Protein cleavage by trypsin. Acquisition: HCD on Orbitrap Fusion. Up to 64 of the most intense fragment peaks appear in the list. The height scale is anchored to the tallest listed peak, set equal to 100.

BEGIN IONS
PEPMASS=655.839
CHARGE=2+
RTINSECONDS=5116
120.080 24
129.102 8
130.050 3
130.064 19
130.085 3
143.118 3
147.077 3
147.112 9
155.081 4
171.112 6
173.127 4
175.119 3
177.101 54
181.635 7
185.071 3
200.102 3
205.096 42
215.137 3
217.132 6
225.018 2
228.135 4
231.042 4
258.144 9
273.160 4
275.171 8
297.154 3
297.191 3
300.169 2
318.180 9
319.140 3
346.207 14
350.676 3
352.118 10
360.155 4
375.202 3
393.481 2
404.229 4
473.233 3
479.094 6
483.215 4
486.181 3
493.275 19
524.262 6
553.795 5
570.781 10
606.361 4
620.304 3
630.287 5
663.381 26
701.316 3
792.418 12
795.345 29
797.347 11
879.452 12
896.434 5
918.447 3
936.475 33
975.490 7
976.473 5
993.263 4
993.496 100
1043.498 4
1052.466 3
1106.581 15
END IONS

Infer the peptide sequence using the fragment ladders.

Precursor m/z 655.839 at 2+ works out to 1309.663 Da neutral mass.

From the C-terminus, the y series, with water plus one proton (19.018) as its origin:
y1 147.112: +128.094 = K
y2 275.171: +128.059 = Q
y3 346.207: +71.036 = A
y4 493.275: +147.068 = F
y5 606.361: +113.086 = L/I
y6 663.381: +57.020 = G
y7 792.418: +129.037 = E
y8 879.452: +87.034 = S
y9 936.475: +57.023 = G
y10 993.496: +57.021 = G
y11 1106.581: +113.085 = L/I
The last y ion falls 204.09 short of MH+, which corresponds to a gap (could be F + G, in either order)

In the b series, reading runs from the N-terminus and begins at a proton (1.007):
b2 205.096: +204.089 = a gap (could be F + G, in either order)
b3 318.180: +113.084 = L/I
b4 375.202: +57.022 = G

Partial sequence: [204.089]LGGSEGLFAQK. Read L as L or I.

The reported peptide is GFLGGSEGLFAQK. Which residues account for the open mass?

GF weighs 204.090, for the gap of 204.089.
Whole peptide: calculated 1309.667 Da, measured 1309.663.

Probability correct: 99%
Peaks accounted for: {"y1 +K": 147.112, "y2 +Q": 275.171, "y3 +A": 346.207, "y4 +F": 493.275, "y5 +L": 606.361, "y6 +G": 663.381, "y7 +E": 792.418, "y8 +S": 879.452, "y9 +G": 936.475, "y10 +G": 993.496, "y11 +L": 1106.581, "y11^2": 553.795, "b2 +GF": 205.096, "b3 +L": 318.180, "b4 +G": 375.202, "y1-18": 129.102, "y1-17": 130.085, "y2-17": 258.144, "y10-18": 975.490, "y10-17": 976.473, "b3-18": 300.169, "b7-18": 630.287, "a2": 177.101, "LG-28 internal": 143.118, "LG internal": 171.112, "AQ internal": 200.102, "LGG internal": 228.135, "imm. F": 120.080}